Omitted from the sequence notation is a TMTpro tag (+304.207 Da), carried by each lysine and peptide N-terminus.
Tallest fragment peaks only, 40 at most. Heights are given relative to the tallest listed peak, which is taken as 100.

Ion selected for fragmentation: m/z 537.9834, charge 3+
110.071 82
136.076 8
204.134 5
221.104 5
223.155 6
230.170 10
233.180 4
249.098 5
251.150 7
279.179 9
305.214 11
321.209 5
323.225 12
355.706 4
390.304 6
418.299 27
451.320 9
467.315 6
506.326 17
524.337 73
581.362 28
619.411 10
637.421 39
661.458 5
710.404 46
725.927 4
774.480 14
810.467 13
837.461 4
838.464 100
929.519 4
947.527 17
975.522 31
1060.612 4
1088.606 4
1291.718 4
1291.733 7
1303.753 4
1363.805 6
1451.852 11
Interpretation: no reliable match

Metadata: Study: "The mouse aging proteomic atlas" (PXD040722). The sample under study is from Mus musculus. Experimental condition: strain: C57BL/6J; genotype: wild type; mixed in run: ages 6, 15, 24 and 30 months. The digesting enzyme was trypsin. Mass spectrometer: Orbitrap Fusion Lumos.